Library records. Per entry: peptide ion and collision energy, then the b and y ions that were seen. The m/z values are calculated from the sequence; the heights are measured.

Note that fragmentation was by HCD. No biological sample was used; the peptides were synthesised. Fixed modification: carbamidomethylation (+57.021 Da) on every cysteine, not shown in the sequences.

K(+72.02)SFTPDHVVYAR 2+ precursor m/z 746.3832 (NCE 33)
175.119 664 y1
288.155 29 b2
409.219 999 y3
435.224 59 b3
508.288 436 y4
607.356 81 y5
633.324 59 b5
744.415 285 y6
748.351 147 b6

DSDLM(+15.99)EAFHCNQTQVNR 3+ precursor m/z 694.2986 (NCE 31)
175.119 999 y1
203.066 193 b2
289.162 195 y2
318.093 482 b3
388.230 112 y3
430.223 16 y7(2+)
431.177 224 b4
516.289 206 y4
578.213 30 b5
617.337 140 y5
745.395 101 y6
778.292 26 b7
825.859 82 y13(2+)
939.915 12 y15(2+)

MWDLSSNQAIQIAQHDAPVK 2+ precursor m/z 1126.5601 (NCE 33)
147.113 117 y1
246.181 34 y2
318.127 237 b2
343.234 379 y3
414.271 333 y4
433.154 999 b3
529.298 172 y5
546.238 74 b4
666.357 387 y6
794.416 111 y7
834.345 56 b7
865.453 493 y8
962.404 38 b8
978.537 184 y9
1033.441 62 b9
1106.595 269 y10
1219.679 246 y11
1290.716 234 y12
1418.775 54 y13
1619.850 92 y15
1706.882 67 y16

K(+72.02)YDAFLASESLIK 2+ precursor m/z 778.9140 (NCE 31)
147.113 249 y1
260.197 196 y2
364.187 497 b2
373.281 116 y3
405.705 12 b6(2+)
441.224 18 b7(2+)
460.313 305 y4
479.214 999 b3
484.740 4 b8(2+)
539.811 4 y10(2+)
550.251 255 b4
589.356 106 y5
592.777 3 b10(2+)
676.388 362 y6
697.319 66 b5
747.425 647 y7
810.403 52 b6
860.509 558 y8
881.440 32 b7
968.472 5 b8
1007.577 509 y9
1078.614 310 y10
1097.515 6 b9
1184.547 8 b10
1193.641 739 y11
1356.705 227 y12

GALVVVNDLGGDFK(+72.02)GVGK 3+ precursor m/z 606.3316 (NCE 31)
129.066 235 b2
147.113 715 y1
204.134 616 y2
242.150 999 b3
280.674 68 y5(2+)
303.203 164 y3
341.218 558 b4
354.208 69 y6(2+)
360.224 439 y4
411.721 41 y7(2+)
440.232 19 y8(2+)
440.287 269 b5
468.743 18 y9(2+)
539.355 39 b6
560.340 215 y5
653.398 31 b7
707.409 188 y6
768.425 194 b8
822.436 79 y7
879.457 223 y8
936.479 615 y9
1049.563 87 y10
1164.589 81 y11
1278.632 72 y12
1377.701 13 y13

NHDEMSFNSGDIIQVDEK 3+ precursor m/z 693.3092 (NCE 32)
147.113 237 y1
184.072 132 b3(2+)
252.109 356 b2
276.155 401 y2
309.658 13 y5(2+)
314.113 35 b5(2+)
357.629 41 b6(2+)
366.200 31 y6(2+)
367.136 159 b3
391.182 346 y3
422.742 25 y7(2+)
490.251 500 y4
496.179 403 b4
531.701 110 b9(2+)
617.725 61 b11(2+)
618.309 627 y5
627.219 367 b5
674.267 22 b12(2+)
714.251 534 b6
731.393 999 y6
794.838 32 b14(2+)
844.373 5 b15(2+)
844.477 204 y7
856.396 15 y15(2+)
861.320 335 b7
959.504 187 y8
975.362 196 b8
1016.526 378 y9
1062.395 36 b9
1103.558 195 y10
1119.416 29 b10
1217.601 15 y11
1234.443 240 b11
1347.527 26 b12
1460.611 7 b13

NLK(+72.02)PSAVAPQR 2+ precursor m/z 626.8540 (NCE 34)
175.119 34 y1
228.134 42 b2
400.230 43 y3
413.233 26 y8(2+)
428.250 228 b3
471.267 47 y4
513.291 52 y9(2+)
570.336 29 y5
641.373 26 y6
728.405 48 y7
825.458 999 y8
1025.574 89 y9

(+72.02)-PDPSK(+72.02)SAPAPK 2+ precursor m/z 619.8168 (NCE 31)
147.113 116 y1
170.081 345 b1
242.150 8 y5(2+)
244.166 417 y2
285.108 98 b2
382.161 37 b3
385.724 19 y7(2+)
412.255 205 y4
477.766 999 y9(2+)
483.293 38 y5
570.325 252 y6
669.309 18 b5
770.441 146 y7
857.473 112 y8
954.525 171 y9
1069.552 148 y10

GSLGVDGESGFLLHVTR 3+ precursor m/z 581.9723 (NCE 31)
145.061 209 b2
175.119 999 y1
256.651 190 y4(2+)
258.145 608 b3
276.167 414 y2
313.193 224 y5(2+)
315.166 342 b4
369.735 41 y6(2+)
375.235 295 y3
471.780 53 y8(2+)
512.294 737 y4
515.296 297 y9(2+)
579.817 193 y10(2+)
586.283 175 b7
608.328 451 y11(2+)
625.378 684 y5
665.841 792 y12(2+)
685.341 78 b14(2+)
715.375 110 y13(2+)
734.875 46 b15(2+)
738.462 229 y6
743.886 261 y14(2+)
785.399 13 b16(2+)
800.428 51 y15(2+)
802.358 9 b9
885.531 74 y7
942.552 236 y8
1029.584 309 y9
1119.532 95 b12
1158.627 80 y10
1215.648 94 y11
1330.675 15 y12

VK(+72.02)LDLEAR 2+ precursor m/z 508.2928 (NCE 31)
175.119 134 y1
246.156 195 y2
300.192 352 b2
358.701 2 y6(2+)
375.199 47 y3
413.276 33 b3
458.759 102 y7(2+)
488.283 199 y4
528.303 15 b4
603.310 375 y5
641.387 7 b5
716.394 999 y6
770.429 1 b6
916.510 215 y7

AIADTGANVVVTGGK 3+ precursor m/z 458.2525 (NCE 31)
131.081 54 y3(2+)
147.113 484 y1
185.128 508 b2
204.134 102 y2
231.140 67 y5(2+)
256.166 92 b3
261.156 352 y3
280.674 42 y6(2+)
362.203 457 y4
371.193 226 b4
451.259 35 y10(2+)
461.272 910 y5
501.783 9 y11(2+)
529.262 98 b6
560.340 999 y6
594.815 36 y13(2+)
600.299 106 b7
651.357 48 y14(2+)
659.409 254 y7
714.342 212 b8
773.452 178 y8
813.410 413 b9
844.489 22 y9
901.510 94 y10
912.479 10 b10
1002.558 20 y11
1112.595 9 b12

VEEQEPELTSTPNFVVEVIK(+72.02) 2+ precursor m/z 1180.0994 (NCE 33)
229.118 934 b2
358.161 448 b3
486.219 393 b4
560.329 332 y4
615.262 427 b5
659.397 422 y5
712.315 61 b6
758.466 205 y6
872.972 45 y15(2+)
905.534 86 y7
1116.630 999 y9
1217.678 262 y10
1304.710 446 y11
1405.757 582 y12
1518.841 190 y13
1744.937 832 y15